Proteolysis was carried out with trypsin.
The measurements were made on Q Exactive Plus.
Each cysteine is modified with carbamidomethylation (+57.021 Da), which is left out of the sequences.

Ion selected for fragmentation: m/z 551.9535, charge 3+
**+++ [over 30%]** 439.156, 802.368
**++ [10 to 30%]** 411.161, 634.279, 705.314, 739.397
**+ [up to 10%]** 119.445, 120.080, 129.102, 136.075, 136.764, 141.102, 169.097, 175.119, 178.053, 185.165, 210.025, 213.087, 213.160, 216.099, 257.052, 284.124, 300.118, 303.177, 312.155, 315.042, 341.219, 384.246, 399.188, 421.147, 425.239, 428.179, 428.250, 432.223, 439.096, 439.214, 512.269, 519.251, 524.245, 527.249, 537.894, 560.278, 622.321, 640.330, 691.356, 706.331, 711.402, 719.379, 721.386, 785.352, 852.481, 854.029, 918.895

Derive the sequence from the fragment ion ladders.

The precursor m/z of 551.9535 at charge 3+ translates to a neutral mass of 1652.839 Da.

Start at 19.018 (water plus a proton) and follow the y series from the C-terminus:
y1 175.119: +156.101 = R
y 303.177: +128.058 = a gap that could be Q, or A + G
y 432.223: +129.046 = E
y 519.251: +87.028 = S
y 634.279: +115.028 = D
y 705.314: +71.035 = A
y 802.368: +97.054 = P
Mass difference, last y ion to MH+: 851.48 = a gap of unknown composition

b series, N-terminal end first, starting from the mass of a proton (1.007):
b2 213.160: +212.153 = a gap that could be L/I + V
b3 341.219: +128.059 = Q
b4 428.250: +87.031 = S
b6 640.330: +212.080 = a gap that could be D + P
b7 739.397: +99.067 = V
b8 852.481: +113.084 = L/I

Combined: [gap 212.153]QS[gap 212.080]VLPADSE[gap 128.058]R. These steps give only the mass of each gap. Leu and Ile weigh the same, so both are written L.

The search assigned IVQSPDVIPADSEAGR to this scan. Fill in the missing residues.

212.153: IV, 212.152 by calculation
212.080: PD, 212.080 by calculation
128.058: AG, 128.059 by calculation
The whole peptide comes to 1652.837 Da, against 1652.839 measured.

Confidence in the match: secure
What each peak is:
141.102 → int. PA-CO
169.097 → int. PA
175.119 → y1+
185.165 → a2+
213.087 → int. PD
213.160 → b2+
216.099 → int. QS
284.124 → int. PAD
300.118 → int. SPD
303.177 → y3+
312.155 → int. PDV
341.219 → b3+
399.188 → int. SPDV
425.239 → int. PDVI
428.179 → int. QSPD
428.250 → b4+
432.223 → y4+
519.251 → y5+
622.321 → b6-H2O+
634.279 → y6+
640.330 → b6+
705.314 → y7+
711.402 → a7+
721.386 → b7-H2O+
739.397 → b7+
802.368 → y8+
852.481 → b8+